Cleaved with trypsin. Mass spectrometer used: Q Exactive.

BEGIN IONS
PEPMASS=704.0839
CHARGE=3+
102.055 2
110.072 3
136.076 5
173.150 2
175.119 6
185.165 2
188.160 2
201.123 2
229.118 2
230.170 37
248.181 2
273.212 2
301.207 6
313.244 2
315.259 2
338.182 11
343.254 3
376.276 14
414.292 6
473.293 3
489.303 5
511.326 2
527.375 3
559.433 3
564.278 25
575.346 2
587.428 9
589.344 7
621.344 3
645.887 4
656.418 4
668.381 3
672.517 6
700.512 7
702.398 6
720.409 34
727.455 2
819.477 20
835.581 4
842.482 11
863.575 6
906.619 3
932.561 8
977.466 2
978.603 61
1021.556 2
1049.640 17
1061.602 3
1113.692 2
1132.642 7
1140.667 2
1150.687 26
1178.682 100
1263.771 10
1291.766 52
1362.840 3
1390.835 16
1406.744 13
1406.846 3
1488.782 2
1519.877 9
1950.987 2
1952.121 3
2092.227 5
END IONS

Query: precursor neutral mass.
2109.230 Da, obtained as 3 × (m/z − 1.00728).

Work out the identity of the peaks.
b6 (1178.682); b4 (978.603); b7 (1291.766); intact tag (230.170); y4 (720.409); a6 (1150.687); y5 (819.477); b5 (1049.640); b8 (1390.835); y1 (376.276); a7 (1263.771); b9 (1519.877); b1 (587.428); y6 (932.561); y8 (1132.642); b2 (700.512); y4-H2O (702.398); a2 (672.517); b3 (863.575); immonium Y (136.076); a3 (835.581); a1 (559.433); y7 (1061.602); a8 (1362.840); y2-NH3 (473.293); int. VE-CO (201.123); int. VE (229.118); immonium E (102.055)

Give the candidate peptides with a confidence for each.
[+229.1629]-K[+229.1629]IYDAELVETNK[+229.1629]
Confidence: 0.99

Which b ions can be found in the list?
b1, b2, b3, b4, b5, b6, b7, b8 and b9.

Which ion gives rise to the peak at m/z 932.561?
Assignment for m/z 932.561: y6, i.e. the last 6 residues (LVETNK), charge 1+.